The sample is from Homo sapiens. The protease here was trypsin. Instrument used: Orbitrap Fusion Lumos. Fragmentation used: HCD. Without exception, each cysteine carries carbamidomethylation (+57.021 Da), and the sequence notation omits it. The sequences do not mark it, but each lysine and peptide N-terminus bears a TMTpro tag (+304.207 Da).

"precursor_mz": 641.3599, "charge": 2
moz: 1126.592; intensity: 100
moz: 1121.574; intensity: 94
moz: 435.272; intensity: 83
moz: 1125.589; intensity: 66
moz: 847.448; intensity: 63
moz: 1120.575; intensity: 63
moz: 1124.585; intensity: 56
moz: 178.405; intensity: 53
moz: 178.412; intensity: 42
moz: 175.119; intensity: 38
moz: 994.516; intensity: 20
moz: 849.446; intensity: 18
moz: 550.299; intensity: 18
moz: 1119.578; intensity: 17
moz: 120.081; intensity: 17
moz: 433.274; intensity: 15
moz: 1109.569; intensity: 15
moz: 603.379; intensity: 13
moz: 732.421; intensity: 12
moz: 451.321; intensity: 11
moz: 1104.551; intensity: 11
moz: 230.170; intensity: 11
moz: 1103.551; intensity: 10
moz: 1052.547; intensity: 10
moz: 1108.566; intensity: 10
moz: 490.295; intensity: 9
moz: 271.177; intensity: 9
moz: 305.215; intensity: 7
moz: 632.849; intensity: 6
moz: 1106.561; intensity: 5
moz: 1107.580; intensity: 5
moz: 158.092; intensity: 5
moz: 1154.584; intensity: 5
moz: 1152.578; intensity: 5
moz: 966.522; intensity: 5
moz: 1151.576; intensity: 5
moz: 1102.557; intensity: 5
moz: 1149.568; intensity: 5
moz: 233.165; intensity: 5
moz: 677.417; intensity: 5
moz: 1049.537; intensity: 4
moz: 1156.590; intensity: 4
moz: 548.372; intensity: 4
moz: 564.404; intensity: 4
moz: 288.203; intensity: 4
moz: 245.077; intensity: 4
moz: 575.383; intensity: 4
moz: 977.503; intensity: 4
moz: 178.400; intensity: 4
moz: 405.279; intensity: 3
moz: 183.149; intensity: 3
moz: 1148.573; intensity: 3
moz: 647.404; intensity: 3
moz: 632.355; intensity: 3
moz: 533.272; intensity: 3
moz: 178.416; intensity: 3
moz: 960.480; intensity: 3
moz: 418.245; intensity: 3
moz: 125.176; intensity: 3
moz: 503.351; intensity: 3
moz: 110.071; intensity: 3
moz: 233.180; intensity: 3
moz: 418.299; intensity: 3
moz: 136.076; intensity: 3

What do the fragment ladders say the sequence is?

The 2+ precursor ion, m/z 641.3599, has neutral mass 1280.705 Da.

Starting from water plus a proton (19.018), the y series reads from the C-terminus:
y1 175.119: +156.101 = R
y2 288.203: +113.084 = L/I
y3 435.272: +147.069 = F
y4 550.299: +115.027 = D
y? 849.446: +299.147 = tentatively L/I + W, order unknown
Step from the last y ion to MH+: 432.27 = Q with the terminal +304.21

b ladder as read from the N-terminus, with a proton (1.007) as the base:
b1 433.274: +432.267 = Q with the terminal +304.21
b2 490.295: +57.021 = G
b3 603.379: +113.084 = L/I
b4 732.421: +129.042 = E
b5 847.448: +115.027 = D
b6 994.516: +147.068 = F
Between the last b ion and the whole peptide (MH+ - H2O): 269.19 = tentatively L/I + R, order unknown

The peptide in the match is QGLEDFLR, at 1280.705 Da by calculation. Note that the steps do not separate L from I.

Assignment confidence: very strong, 99%
Peaks accounted for:
435.272 y3
847.448 b5
175.119 y1
994.516 b6
849.446 y7
550.299 y4
120.081 imm. F
433.274 b1
603.379 b3
732.421 b4
490.295 b2
271.177 y2-17
305.215 whole tag
632.849 prec-17^2+
158.092 y1-17
966.522 a6
288.203 y2
575.383 a3
405.279 a1
632.355 prec-18^2+
533.272 y4-17
418.245 y3-17